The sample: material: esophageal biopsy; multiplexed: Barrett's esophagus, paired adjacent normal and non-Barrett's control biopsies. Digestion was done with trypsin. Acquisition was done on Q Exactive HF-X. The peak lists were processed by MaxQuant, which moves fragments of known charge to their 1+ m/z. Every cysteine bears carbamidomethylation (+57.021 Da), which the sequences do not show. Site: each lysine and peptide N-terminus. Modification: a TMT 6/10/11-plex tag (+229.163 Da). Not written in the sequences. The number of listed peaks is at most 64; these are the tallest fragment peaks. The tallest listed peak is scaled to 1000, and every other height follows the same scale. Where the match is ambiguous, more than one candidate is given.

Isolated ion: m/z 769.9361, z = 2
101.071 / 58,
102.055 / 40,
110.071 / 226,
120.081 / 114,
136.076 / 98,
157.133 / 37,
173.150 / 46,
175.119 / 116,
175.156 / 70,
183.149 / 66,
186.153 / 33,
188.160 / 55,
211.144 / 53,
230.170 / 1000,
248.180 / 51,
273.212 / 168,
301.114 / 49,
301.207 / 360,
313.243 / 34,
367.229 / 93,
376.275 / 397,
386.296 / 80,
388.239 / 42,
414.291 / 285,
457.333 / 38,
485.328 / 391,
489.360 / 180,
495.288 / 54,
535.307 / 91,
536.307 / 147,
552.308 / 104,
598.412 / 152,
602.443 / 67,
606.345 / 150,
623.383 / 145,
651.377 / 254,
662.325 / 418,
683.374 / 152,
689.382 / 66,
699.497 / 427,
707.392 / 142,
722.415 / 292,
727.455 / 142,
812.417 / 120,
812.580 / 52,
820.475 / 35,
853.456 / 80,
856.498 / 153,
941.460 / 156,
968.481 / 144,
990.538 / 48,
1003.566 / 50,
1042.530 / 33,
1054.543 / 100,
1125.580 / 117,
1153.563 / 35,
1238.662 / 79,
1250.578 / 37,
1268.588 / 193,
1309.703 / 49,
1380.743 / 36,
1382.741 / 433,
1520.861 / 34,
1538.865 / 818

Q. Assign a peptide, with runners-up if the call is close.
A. ALAIEEFCK (0.99)

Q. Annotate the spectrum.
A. 102.055 -> E immonium, 120.081 -> F immonium, 230.170 -> cleaved tag, 273.212 -> a1, 301.207 -> b1, 376.275 -> y1, 386.296 -> a2, 414.291 -> b2, 457.333 -> a3, 485.328 -> b3, 536.307 -> y2, 598.412 -> b4, 683.374 -> y3, 727.455 -> b5, 812.417 -> y4, 856.498 -> b6, 941.460 -> y5, 1003.566 -> b7, 1054.543 -> y6, 1125.580 -> y7, 1238.662 -> y8, 1538.865 -> precursor